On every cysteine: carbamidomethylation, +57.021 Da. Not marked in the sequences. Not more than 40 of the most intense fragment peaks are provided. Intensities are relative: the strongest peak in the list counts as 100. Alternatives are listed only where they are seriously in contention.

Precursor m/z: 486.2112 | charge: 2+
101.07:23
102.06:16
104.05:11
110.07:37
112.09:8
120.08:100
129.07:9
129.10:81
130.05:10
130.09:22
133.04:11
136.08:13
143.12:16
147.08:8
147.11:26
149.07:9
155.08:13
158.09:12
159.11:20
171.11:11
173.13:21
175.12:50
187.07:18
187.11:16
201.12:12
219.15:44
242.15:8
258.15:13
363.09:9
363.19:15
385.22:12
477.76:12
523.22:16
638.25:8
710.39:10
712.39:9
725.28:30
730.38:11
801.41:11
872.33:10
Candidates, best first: {"VFSDCSEK": 0.99}
Chemical formula: C40H62N10O16S | Theoretical neutral mass: 970.4066 Da | Share of listed intensity explained: 48% | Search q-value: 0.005 | Order not fixed by the main ion series: V1-F2, S6-E7
Annotation:
101.07:23 "n/a"
102.06:16 "immonium E"
104.05:11 "n/a"
110.07:37 "n/a"
112.09:8 "n/a"
120.08:100 "immonium F"
129.07:9 "n/a"
129.10:81 "y1-H2O"
130.05:10 "n/a"
130.09:22 "y1-NH3"
133.04:11 "immonium C(cam)"
136.08:13 "n/a"
143.12:16 "n/a"
147.08:8 "n/a"
147.11:26 "y1"
149.07:9 "n/a"
155.08:13 "n/a"
158.09:12 "n/a"
159.11:20 "n/a"
171.11:11 "n/a"
173.13:21 "n/a"
175.12:50 "n/a"
187.07:18 "n/a"
187.11:16 "n/a"
201.12:12 "n/a"
219.15:44 "a2"
242.15:8 "n/a"
258.15:13 "y2-H2O"
363.09:9 "n/a"
363.19:15 "y3"
385.22:12 "n/a"
477.76:12 "n/a"
523.22:16 "y4"
638.25:8 "y5"
710.39:10 "n/a"
712.39:9 "n/a"
725.28:30 "y6"
730.38:11 "n/a"
801.41:11 "n/a"
872.33:10 "n/a"

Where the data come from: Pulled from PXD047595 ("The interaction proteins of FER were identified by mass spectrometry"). The sample under study is from Arabidopsis thaliana. Protein cleavage by trypsin. Instrument and fragmentation method: Q Exactive Plus, HCD.